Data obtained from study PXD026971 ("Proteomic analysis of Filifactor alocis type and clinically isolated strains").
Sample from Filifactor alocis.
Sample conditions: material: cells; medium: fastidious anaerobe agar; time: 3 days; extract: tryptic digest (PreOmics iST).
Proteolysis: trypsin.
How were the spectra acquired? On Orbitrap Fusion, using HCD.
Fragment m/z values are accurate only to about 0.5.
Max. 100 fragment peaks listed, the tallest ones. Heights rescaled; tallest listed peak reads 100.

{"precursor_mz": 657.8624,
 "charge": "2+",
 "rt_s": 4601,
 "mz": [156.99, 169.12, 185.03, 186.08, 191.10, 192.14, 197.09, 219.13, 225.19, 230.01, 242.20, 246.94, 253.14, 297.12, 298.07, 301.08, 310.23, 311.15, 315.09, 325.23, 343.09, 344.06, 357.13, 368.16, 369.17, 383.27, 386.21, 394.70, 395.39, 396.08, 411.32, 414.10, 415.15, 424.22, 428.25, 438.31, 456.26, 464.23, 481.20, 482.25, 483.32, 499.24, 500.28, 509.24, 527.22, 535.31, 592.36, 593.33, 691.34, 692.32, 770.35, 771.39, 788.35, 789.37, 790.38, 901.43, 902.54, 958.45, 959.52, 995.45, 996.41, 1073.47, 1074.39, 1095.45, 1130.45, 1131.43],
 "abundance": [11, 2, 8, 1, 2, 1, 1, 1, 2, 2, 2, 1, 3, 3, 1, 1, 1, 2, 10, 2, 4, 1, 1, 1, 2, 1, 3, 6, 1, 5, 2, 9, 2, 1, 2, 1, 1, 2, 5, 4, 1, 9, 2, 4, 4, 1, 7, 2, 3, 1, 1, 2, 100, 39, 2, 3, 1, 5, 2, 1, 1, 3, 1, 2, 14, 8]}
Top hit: ALGN[+0.9840]GIPVGAFAAR
How sure: 99%
PTMs: deamidation on N4 | Elemental formula: C59H95N17O17 | Calculated mass: 1313.7092 Da | Mass error: +0.8 ppm | Intensity explained: 77% | Bonds covered: 8 of 13 | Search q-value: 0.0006 | Protein match: Acetylornithine aminotransferase (argD, D6GTY0) | Protein positions: 258-271 | Protein's organism: Filifactor alocis | Neutral mass: 1313.710 Da
Marked peaks: 788.35 y8, 789.37 y8 isotope, 1130.45 y12, 156.99 y1-H2O or a2, 499.24 a6, 414.10 b5, 1131.43 y12 isotope, 185.03 b2, 592.36 y6, 394.70 y8++, 396.08 b5-H2O, 958.45 y10, 509.24 b6-H2O, 527.22 b6, 386.21 a5, 691.34 y7, 1073.47 y11, 901.43 y9, 593.33 y6 isotope, 242.20 b3, 771.39 y8-NH3, 959.52 y10 isotope, 464.23 y4, 415.15 b5 isotope, 902.54 y9 isotope, 1074.39 y11 isotope, 692.32 y7 isotope